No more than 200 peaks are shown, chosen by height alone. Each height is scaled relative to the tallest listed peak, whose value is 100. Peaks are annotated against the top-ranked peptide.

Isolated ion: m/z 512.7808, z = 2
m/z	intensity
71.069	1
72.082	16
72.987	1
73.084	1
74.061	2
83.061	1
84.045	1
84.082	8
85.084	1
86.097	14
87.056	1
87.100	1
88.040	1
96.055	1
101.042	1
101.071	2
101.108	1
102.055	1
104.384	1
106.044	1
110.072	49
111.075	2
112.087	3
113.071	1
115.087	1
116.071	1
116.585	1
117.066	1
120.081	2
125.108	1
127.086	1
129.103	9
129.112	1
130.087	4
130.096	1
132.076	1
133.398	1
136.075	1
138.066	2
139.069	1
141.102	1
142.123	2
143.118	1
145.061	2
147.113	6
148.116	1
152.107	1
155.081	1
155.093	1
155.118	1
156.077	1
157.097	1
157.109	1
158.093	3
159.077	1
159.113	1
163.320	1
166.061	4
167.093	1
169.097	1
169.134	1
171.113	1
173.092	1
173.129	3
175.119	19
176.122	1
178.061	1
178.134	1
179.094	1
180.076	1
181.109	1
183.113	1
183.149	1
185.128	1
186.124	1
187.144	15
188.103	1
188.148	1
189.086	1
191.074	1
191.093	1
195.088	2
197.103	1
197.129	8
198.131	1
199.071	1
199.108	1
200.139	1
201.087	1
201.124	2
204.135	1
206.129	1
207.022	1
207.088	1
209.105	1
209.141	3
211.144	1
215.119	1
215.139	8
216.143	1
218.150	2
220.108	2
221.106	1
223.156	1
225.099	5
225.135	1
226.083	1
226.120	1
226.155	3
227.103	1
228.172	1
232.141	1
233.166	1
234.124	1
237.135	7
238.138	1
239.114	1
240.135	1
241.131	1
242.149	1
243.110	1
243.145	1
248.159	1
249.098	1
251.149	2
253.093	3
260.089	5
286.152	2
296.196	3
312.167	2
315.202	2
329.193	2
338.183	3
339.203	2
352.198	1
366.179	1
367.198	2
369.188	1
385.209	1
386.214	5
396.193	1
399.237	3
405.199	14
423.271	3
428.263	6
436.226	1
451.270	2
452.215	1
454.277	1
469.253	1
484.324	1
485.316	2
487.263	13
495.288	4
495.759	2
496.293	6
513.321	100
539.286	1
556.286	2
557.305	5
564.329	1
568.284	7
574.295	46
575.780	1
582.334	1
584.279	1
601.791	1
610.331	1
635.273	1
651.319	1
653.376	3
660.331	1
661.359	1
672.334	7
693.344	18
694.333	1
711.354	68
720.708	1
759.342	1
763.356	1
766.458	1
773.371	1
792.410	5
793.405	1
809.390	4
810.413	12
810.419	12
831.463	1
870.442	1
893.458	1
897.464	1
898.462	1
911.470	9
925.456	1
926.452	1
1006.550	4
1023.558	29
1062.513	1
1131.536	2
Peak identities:
y1 175.119
y2 232.141
y3 329.193
y4 386.214
y5 487.263
y6 574.295
y7 711.354
y8 810.419
y9 911.470
b2 215.139
b4 451.270
y1-H2O 157.109
y1-NH3 158.093
y3-NH3 312.167
y4-NH3 369.188
y5-H2O 469.253
y6-H2O 556.286
y7-H2O 693.344
y7-NH3 694.333
y8-H2O 792.410
y9-H2O 893.458
b2-H2O 197.129
b3-H2O 296.196
a2 187.144
a4 423.271
int. GP-CO 127.086
int. GP 155.081
int. TG 159.077
int. TV-CO 173.129
int. TV-H2O 183.113
int. ST 189.086
int. HS-CO 197.103
int. TV 201.124
int. HS-H2O 207.088
int. VH-CO 209.141
int. HS 225.099
int. VH 237.135
int. TVH 338.183
V immonium 72.082
T immonium 74.061
L/I immonium 86.097
H immonium 110.072
R-NH3 immonium 112.087
R immonium 129.112
V immonium iso1 73.084
L/I immonium iso1 87.100
H immonium iso1 111.075
y1 iso1 176.122
a2 iso1 188.148
b2-H2O iso1 198.131
b2 iso1 216.143
int. VH iso1 238.138
ID: LTVHSTGPGR, secure, 99%
Mods: none | Theoretical neutral mass: 1023.5461 Da | Bond coverage: 9 of 9 | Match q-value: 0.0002

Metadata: Sample: Streptomyces rimosus subsp. rimosus. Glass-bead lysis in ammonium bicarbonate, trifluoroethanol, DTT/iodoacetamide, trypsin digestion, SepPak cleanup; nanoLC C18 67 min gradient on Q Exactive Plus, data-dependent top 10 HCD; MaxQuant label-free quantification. Recorded for this sample: material: cells. Proteins were cut into peptides with trypsin. Multiply charged fragments may be listed at their singly charged m/z, since the data were charge-deconvoluted.